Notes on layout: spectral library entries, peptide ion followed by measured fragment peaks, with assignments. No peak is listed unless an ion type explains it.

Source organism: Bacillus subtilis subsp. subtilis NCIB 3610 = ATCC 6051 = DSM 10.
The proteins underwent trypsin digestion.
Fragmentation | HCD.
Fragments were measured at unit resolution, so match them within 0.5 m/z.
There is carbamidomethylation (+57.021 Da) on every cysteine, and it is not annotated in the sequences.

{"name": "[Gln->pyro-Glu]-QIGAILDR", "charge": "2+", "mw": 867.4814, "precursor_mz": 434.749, "mz": [225.25, 254.15, 258.70, 273.06, 282.14, 290.16, 325.17, 336.16, 353.14, 354.21, 385.22, 403.20, 404.07, 466.27, 499.33, 516.29, 517.38, 644.19, 645.27], "rel_int": [170, 73, 124, 48, 300, 245, 271, 40, 339, 37, 26, 999, 119, 35, 21, 873, 97, 270, 53], "assignment": ["b2", "a3", "y4(2+)", "y2-17", "b3", "y2", "a4", "b4-17", "b4", "b4 iso1", "y3-18", "y3", "y3 iso1", "b5", "y4-17", "y4", "y4 iso1", "y6", "y6 iso1"]}
Confidence: firm, 99%

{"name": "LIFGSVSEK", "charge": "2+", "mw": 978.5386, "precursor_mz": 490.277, "mz": [227.22, 258.11, 276.16, 345.15, 363.20, 364.24, 433.71, 462.17, 549.28, 606.25, 607.31, 735.31, 753.31, 754.42, 866.34], "rel_int": [221, 59, 79, 41, 250, 24, 140, 49, 55, 217, 51, 45, 999, 202, 83], "assignment": ["b2", "y2-18", "y2", "y3-18", "y3", "y3 iso1", "y8(2+)", "y4", "y5", "y6", "y6 iso1", "y7-18", "y7", "y7 iso1", "y8"]}
Confidence: firm, 99%

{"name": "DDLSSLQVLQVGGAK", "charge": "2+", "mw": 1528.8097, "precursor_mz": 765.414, "mz": [231.06, 314.13, 316.16, 332.22, 344.15, 413.18, 431.18, 500.11, 541.20, 542.22, 559.17, 613.18, 672.33, 771.36, 772.43, 899.47, 900.59, 1012.55, 1013.62, 1099.62, 1100.60, 1186.69, 1187.76], "rel_int": [493, 305, 211, 849, 577, 445, 809, 319, 261, 262, 457, 227, 999, 715, 215, 809, 193, 386, 181, 480, 210, 472, 191], "assignment": ["b2", "y4-18", "a3", "y4", "b3", "b4-18 or y5-18", "b4 or y5", "b5-18", "y6-18 or y11-18(2+)", "y6-17", "y6", "b6-18", "y7", "y8", "y8 iso1", "y9", "y9 iso1", "y10", "y10 iso1", "y11", "y11 iso1", "y12", "y12 iso1"]}
Confidence: firm, 99%